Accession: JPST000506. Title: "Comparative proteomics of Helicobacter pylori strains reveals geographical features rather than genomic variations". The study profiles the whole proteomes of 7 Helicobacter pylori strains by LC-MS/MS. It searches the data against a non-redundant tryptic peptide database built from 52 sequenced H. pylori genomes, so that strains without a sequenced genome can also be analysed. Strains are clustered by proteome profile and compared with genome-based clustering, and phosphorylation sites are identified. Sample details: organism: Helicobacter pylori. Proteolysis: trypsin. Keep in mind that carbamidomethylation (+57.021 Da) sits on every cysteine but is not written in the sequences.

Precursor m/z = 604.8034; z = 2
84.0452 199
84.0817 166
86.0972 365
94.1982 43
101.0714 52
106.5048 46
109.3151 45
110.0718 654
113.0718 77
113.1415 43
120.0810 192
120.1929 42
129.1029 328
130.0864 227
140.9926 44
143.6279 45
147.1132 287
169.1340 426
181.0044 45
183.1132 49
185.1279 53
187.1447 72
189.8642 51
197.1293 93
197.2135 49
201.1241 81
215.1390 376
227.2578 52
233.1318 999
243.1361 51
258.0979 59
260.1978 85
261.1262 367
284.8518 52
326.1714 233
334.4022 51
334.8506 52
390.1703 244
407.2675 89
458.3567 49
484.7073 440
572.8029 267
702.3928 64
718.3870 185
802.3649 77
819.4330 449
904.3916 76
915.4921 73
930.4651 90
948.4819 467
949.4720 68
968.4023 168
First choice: M(+15.99)LETSSHFLK (99%)
PTMs: oxidation on M1 | Elemental formula: C53H85N13O17S | Matched intensity: 72% | Bond coverage: 6 of 9 | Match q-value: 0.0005 | Precursor neutral mass: 1207.592 Da | Order taken from the database: M1-L2, S5-H7
Assignments:
- 147.11: y1
- 260.20: y2
- 407.27: y3
- 718.39: y6
- 819.43: y7
- 948.48: y8
- 261.13: b2
- 390.17: b3
- 129.10: y1-H2O
- 130.09: y1-NH3
- 930.47: y8-H2O
- 197.13: b2-CH4SO
- 326.17: b3-CH4SO
- 233.13: a2
- 572.80: precursor-CH4SO²⁺
- 215.14: internal LE-CO
- 243.14: internal LE
- 84.05: immonium E-H2O
- 84.08: immonium K-NH3
- 86.10: immonium L/I
- 110.07: immonium H
- 120.08: immonium F